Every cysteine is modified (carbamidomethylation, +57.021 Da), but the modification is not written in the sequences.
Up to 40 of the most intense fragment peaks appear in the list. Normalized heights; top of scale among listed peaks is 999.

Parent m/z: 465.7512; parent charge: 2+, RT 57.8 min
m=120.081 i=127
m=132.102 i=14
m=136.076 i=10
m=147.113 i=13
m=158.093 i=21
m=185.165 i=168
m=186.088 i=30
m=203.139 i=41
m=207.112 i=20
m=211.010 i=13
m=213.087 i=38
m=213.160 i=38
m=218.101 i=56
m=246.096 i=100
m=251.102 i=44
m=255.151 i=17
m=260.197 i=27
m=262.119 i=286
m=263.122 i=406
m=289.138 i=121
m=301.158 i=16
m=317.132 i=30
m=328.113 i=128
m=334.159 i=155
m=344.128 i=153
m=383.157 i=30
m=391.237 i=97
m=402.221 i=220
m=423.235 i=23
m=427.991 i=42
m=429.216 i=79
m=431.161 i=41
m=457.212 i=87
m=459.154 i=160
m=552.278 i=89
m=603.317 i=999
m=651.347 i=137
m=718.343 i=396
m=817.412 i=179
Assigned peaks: y1 at 147.113, a2 at 185.165, internal-DP at 213.087, b2 at 213.160, y2 at 260.197, internal-DPD at 328.113, internal-PDM at 344.128, y3 at 391.237, internal-PDMI at 457.212, internal-DPDM at 459.154, y5 at 603.317, y6 at 718.343, y7 at 817.412
Likeliest peptide: LVDPDMIK
Est. probability: 99%
Modified residues: none
Calculated monoisotopic mass: 929.4892 Da
Intensity explained: 53%
Bonds covered: 6 of 7
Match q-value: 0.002
Protein's organism: Homo sapiens

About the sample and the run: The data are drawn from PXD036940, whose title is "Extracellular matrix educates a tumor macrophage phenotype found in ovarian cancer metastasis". The analysed material came from Homo sapiens. Recorded for this sample: clinical group: ovarian cancer metastasis; extract: ECM enrichment, urea solubilization, trypsin digest. Proteolysis: trypsin. Instrument for these spectra: Q Exactive.